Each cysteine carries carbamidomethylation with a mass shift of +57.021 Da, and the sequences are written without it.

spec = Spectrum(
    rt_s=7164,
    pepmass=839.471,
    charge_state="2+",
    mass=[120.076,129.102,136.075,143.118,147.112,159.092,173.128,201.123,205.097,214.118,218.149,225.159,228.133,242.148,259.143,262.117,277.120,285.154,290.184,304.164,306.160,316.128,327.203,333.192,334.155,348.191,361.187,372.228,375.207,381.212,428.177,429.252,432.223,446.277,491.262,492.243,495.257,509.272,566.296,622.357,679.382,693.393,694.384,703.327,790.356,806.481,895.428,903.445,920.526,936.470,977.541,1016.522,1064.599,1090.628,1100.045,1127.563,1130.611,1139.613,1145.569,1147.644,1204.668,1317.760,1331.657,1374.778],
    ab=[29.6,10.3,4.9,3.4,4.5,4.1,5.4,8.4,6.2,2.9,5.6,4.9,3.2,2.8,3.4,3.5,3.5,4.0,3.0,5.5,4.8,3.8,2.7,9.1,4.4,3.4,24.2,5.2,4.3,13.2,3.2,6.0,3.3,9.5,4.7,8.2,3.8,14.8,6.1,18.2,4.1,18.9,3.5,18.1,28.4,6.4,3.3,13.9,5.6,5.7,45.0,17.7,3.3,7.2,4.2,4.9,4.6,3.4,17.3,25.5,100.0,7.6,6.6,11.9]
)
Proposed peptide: GVFGIGGLGNLALQYAK
Assignment confidence: secure
Alternative assignments: none
Mods: none | Backbone bonds with an ion: 14 of 16 | Protein: Alcohol dehydrogenase (adh, Q99W07) | Protein positions: 166-182 | Taxon: Staphylococcus aureus | Observed mass: 1676.927 Da
Fragment ions:
1204.668 y12
977.541 y9
1147.644 y11
361.187 b4
693.393 y6
622.357 y5
509.272 y4
381.212 y3
1374.778 y14
129.102 a2
333.192 a4
201.123 y2-NH3
492.243 y4-NH3
1317.760 y13
1090.628 y10
806.481 y7
205.097 internal FG
218.149 y2
920.526 y8
304.164 b3
136.075 immonium Y
491.262 y4-H2O
1130.611 y11-NH3
147.112 y1
679.382 y14-NH3²⁺
285.154 internal LGN
228.133 internal NL
242.148 internal LQ

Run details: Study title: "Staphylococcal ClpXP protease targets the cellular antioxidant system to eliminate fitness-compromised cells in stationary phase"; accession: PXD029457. Origin (species): Staphylococcus aureus. Protein digestion was performed with trypsin. The peptides were measured on Orbitrap Fusion Lumos.